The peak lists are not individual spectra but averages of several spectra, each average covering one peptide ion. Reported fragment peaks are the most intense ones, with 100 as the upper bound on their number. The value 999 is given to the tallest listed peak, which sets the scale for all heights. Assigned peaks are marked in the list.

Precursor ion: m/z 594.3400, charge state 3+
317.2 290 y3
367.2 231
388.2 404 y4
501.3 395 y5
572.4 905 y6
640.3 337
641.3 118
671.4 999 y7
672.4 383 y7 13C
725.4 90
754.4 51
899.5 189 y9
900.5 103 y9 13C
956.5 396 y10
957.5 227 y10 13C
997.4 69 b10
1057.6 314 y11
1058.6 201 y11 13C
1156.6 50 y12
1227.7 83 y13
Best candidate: EDIPVAVTGDIVALAGLK
ID confidence: secure
Modified residues: none | Intensity explained: 86% | Order not fixed by the main ion series: E1-V5, G16-K18

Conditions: Taxon: Zea mays. Fragment ions were generated by HCD. Expect fragment mass errors of up to 0.5 m/z.